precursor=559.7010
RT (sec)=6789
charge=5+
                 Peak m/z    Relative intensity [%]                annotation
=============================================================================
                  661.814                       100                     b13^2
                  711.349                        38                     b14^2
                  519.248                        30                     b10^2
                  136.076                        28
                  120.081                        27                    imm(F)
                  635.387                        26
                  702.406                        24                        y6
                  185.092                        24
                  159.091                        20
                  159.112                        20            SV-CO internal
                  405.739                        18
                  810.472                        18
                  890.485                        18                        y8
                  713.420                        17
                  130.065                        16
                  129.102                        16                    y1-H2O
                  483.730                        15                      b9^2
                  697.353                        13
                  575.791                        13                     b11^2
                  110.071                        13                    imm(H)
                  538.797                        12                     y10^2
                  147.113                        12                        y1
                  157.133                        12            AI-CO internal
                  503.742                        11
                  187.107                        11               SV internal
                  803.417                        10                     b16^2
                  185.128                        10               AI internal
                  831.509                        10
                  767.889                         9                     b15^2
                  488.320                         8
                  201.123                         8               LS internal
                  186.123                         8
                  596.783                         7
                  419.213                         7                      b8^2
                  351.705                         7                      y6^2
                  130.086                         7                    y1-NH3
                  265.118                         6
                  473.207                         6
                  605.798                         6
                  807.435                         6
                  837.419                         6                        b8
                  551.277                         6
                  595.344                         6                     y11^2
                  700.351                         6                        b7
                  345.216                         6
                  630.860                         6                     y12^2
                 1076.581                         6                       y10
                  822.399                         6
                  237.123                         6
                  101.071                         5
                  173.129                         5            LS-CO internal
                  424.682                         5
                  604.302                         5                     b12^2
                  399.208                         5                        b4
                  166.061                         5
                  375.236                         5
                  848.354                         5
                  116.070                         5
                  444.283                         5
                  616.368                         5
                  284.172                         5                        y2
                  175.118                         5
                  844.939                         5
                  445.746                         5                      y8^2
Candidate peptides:
* RGANPGFHEAIGDVLALSVSTPAHLHK, probability 99%
Monoisotopic mass: 2793.4674 Da | Explained intensity: 59% | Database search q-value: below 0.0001 | Protein match: Angiotensin-converting enzyme (Ace, P09470) | Position in protein: 415-441 | Measured neutral mass: 2793.469 Da

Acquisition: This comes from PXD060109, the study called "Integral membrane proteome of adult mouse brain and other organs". The specimen is from Mus musculus. Conditions of this sample: genotype: wild type; material: lung; extract: integral membrane fraction (carbonate-extracted); time: adult. The enzyme used for digestion was trypsin.